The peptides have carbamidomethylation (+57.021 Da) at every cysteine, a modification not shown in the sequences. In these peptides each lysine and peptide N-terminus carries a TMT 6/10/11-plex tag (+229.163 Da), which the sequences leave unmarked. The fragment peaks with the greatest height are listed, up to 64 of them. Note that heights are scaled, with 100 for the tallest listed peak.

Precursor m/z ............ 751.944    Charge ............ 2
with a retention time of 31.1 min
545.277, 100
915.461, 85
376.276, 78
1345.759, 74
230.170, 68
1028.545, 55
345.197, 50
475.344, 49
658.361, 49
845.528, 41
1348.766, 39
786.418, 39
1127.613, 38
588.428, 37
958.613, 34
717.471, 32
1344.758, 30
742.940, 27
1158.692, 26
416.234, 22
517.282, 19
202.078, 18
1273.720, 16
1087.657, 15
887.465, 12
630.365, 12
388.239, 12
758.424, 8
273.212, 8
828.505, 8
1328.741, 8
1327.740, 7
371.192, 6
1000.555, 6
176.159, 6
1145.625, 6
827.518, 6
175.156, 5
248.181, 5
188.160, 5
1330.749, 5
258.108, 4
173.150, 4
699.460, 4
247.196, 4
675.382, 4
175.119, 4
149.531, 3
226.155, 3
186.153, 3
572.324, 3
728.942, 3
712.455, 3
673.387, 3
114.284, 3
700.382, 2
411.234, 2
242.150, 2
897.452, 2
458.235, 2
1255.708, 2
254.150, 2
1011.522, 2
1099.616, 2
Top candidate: DAEIQEIVK, probability 99%
Calculated mass: 1501.8758 Da
Explained intensity: 77%
Bond coverage: 8 of 8
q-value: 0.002
Precursor neutral mass: 1501.873 Da
Order taken from the database: none
Ion assignments:
545.277: b_3
915.461: b_6
376.276: y_1
230.170: cleaved tag
1028.545: b_7
345.197: b_1
475.344: y_2
658.361: b_4
845.528: y_5
786.418: b_5
1127.613: b_8
588.428: y_3
958.613: y_6
717.471: y_4
742.940: parent-H2O++
1158.692: y_8
416.234: b_2
517.282: a_3
1087.657: y_7
887.465: a_6
630.365: a_4
388.239: a_2
758.424: a_5
828.505: y_5-NH3
371.192: EIQ internal
1000.555: a_7
827.518: y_5-H2O
258.108: QE internal
699.460: y_4-H2O
242.150: IQ internal
897.452: b_6-H2O
1011.522: b_7-NH3
1099.616: a_8

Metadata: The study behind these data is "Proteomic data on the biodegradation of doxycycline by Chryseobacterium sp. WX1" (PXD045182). The origin of the sample is Chryseobacterium sp. P567. Recorded for this sample: strain: WX1; material: cells; time: 24 h; medium: doxycycline degradation medium. Proteins were digested with trypsin. Note that the data were acquired on Orbitrap Exploris 480 with HCD fragmentation.